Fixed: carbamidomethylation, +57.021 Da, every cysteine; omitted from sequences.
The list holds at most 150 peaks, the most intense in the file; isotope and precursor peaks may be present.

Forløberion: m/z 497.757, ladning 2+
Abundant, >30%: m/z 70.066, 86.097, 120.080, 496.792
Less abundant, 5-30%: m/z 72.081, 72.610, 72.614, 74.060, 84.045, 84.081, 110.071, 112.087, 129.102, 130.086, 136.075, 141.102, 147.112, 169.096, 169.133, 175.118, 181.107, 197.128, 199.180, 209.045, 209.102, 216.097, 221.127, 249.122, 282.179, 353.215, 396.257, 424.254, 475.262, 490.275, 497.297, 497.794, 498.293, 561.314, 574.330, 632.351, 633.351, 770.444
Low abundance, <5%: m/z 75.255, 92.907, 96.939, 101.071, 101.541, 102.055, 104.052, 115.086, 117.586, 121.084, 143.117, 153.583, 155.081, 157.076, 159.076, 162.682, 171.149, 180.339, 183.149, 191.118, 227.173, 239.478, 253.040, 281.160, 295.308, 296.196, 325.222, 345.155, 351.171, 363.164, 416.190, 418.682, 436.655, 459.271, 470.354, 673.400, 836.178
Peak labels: 74.060 [a1], 86.097 [immonium L/I], 112.087 [immonium R-17], 120.080 [immonium F], 121.084 [immonium F 13C], 175.118 [y1], 216.097 [b2], 281.160 [y4^2], 345.155 [b3-18], 363.164 [b3], 416.190 [b4-18], 490.275 [y3], 561.314 [y4], 632.351 [y5], 633.351 [y5 13C]
Possible peptides:
* TNFAALW(+15.99)R [0.60]
* none of these [0.40]
Observed mass: 993.499 Da

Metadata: Source organism: Nitrospira moscoviensis. Experimental condition: run type: fraction series; strain: M-1; genome: NZ_CP011801.1; material: cells; medium: NOB mineral salts medium with nitrite; setting: membrane bioreactor, steady state; extract: soluble protein fraction, high pH reversed-phase fractionated; fraction: high pH fraction 6. The protease used was trypsin. Spectra from Q Exactive.